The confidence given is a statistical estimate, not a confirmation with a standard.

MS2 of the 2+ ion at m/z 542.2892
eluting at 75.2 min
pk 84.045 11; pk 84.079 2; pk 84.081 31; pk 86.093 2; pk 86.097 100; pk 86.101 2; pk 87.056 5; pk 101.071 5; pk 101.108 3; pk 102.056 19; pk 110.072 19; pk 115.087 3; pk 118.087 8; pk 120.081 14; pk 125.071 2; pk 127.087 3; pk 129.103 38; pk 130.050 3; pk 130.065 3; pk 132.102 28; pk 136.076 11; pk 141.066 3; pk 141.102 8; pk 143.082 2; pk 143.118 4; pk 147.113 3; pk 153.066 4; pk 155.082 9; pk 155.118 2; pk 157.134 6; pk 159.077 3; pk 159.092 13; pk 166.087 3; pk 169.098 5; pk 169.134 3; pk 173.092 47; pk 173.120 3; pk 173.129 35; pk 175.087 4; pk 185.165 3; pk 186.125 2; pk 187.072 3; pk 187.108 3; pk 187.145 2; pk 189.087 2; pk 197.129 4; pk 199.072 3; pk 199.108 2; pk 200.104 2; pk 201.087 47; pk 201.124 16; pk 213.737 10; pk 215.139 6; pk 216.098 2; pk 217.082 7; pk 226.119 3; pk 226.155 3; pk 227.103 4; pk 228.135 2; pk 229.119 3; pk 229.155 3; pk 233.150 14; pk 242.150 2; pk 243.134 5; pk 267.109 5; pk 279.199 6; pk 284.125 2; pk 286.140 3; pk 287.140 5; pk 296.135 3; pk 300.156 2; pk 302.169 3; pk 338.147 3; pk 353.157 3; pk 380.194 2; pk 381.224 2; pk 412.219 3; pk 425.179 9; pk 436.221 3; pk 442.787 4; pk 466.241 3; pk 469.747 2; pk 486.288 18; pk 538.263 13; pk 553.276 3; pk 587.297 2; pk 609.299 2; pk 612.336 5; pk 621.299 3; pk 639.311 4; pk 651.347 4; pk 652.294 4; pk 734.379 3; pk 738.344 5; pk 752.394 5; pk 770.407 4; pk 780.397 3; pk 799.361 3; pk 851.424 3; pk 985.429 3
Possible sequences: {"AEISAHELTL": "high"}
Mods: none
Formula: C47H78N12O17
Bonds covered: 7 of 9
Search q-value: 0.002
Protein's organism: Homo sapiens
Measured neutral mass: 1082.564 Da
Residues whose order the peaks leave open: A1-E2, S4-A5
Peak annotations:
- 86.097: immonium L/I
- 173.092: a2
- 201.087: b2
- 132.102: y1
- 110.072: immonium H
- 102.056: immonium E
- 233.150: y2
- 84.045: immonium E-H2O
- 425.179: int SAHE
- 215.139: y2-H2O
- 738.344: b7
- 752.394: y7-H2O
- 612.336: y5
- 770.407: y7
- 338.147: int AHE
- 851.424: b8
- 296.135: int SAH
- 609.299: b6
- 380.194: int HEL

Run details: The biological material was derived from Homo sapiens. The sample: strain: HAP1; material: cultured cells; extract: HLA class I immunopeptides (W6/32 immunoprecipitation). These peptides were analyzed without prior protease digestion. Tandem mass spectra were obtained on Q Exactive HF by means of HCD fragmentation.